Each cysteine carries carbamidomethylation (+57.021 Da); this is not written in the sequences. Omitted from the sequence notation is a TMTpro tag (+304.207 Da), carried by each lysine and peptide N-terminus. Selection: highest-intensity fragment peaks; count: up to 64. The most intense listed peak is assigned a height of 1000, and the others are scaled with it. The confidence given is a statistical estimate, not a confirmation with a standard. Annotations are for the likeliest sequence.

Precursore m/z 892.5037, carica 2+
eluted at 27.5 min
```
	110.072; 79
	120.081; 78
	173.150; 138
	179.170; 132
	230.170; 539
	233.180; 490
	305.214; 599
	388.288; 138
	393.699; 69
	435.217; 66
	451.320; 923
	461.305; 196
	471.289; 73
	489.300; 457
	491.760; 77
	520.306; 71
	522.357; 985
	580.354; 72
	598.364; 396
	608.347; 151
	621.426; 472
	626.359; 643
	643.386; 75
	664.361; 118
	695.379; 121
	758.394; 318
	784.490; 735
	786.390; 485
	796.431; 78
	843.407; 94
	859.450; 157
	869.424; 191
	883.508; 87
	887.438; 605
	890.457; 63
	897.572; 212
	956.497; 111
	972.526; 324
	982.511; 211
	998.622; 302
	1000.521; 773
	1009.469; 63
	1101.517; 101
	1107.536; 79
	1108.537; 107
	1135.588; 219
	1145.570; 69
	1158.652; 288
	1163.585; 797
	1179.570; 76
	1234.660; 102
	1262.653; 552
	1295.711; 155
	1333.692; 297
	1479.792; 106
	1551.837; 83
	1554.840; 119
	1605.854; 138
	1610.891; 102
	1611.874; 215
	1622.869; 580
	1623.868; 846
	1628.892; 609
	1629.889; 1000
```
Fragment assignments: 110.072 immonium H | 305.214 whole tag | 435.217 b5-H2O^2 | 451.320 y1 | 461.305 a2 | 471.289 b2-H2O | 489.300 b2 | 491.760 b6-H2O^2 | 522.357 y2 | 598.364 a3 | 608.347 b3-H2O | 621.426 y3 | 626.359 b3 | 758.394 a4 | 784.490 y4 | 786.390 b4 | 869.424 b5-H2O | 883.508 p-H2O^2 | 887.438 b5 | 897.572 y5 | 972.526 a6 | 982.511 b6-H2O | 998.622 y6 | 1000.521 b6 | 1135.588 a7 | 1145.570 b7-H2O | 1158.652 y7 | 1163.585 b7 | 1234.660 a8 | 1262.653 b8 | 1295.711 y8 | 1333.692 b9
Suggested sequence: PSHCTIYVAK, near certain, 99%
Modified residues: only the fixed ones
Precursor error: -1.1 ppm
Explained intensity: 64%
Protein match: Leucine--tRNA ligase, cytoplasmic (LARS1, Q9P2J5)
Location: 933-942
Neutral mass: 1782.993 Da

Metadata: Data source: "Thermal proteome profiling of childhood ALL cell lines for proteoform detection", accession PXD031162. Organism(s): Homo sapiens. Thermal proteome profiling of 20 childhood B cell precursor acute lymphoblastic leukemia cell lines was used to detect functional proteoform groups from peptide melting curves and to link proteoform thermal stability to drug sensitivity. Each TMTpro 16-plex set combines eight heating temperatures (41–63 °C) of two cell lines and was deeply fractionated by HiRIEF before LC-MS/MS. The sample: material: cells; health: childhood B cell precursor acute lymphoblastic leukemia; extract: soluble protein after heat treatment; fraction: 56. Proteolysis: trypsin. The peptide ions were fragmented by HCD; the mass spectrometer was Q Exactive HF.